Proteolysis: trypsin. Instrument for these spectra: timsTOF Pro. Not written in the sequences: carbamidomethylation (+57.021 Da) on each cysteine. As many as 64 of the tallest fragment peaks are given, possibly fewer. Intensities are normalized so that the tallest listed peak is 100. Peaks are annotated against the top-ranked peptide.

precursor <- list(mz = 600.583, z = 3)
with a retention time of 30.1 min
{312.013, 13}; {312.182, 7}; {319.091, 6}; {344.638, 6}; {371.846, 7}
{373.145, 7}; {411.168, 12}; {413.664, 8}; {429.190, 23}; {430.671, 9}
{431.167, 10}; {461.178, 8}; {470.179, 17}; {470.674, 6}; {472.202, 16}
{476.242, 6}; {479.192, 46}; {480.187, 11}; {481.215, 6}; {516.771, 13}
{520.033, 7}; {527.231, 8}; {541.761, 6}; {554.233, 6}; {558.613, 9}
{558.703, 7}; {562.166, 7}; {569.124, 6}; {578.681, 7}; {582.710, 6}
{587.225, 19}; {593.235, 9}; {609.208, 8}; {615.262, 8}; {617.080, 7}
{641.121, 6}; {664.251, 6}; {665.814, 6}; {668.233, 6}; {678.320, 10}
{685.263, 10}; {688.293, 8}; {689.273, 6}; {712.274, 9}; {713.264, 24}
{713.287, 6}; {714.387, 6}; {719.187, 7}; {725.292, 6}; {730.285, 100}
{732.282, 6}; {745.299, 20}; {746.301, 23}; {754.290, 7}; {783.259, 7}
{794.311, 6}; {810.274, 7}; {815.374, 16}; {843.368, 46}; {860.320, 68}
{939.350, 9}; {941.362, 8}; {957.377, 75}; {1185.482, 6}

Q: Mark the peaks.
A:
mz,ion
730.29,b5
957.38,y8
860.32,y7
843.37,b6
479.19,y8^2+
713.26,b5-17
429.19,b3
745.30,y6
587.23,y4
470.18,y8-18^2+
472.20,y3
815.37,a6
411.17,b3-18
593.24,y10^2+
712.27,b5-18
939.35,y8-18
430.67,y7^2+
615.26,b4
688.29,y5
527.23,y9-17^2+
312.18,y2
344.64,y5^2+
1185.48,y10
470.67,y8-17^2+

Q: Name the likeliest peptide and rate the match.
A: HQYWDIPDGTDCHR - very high, 99%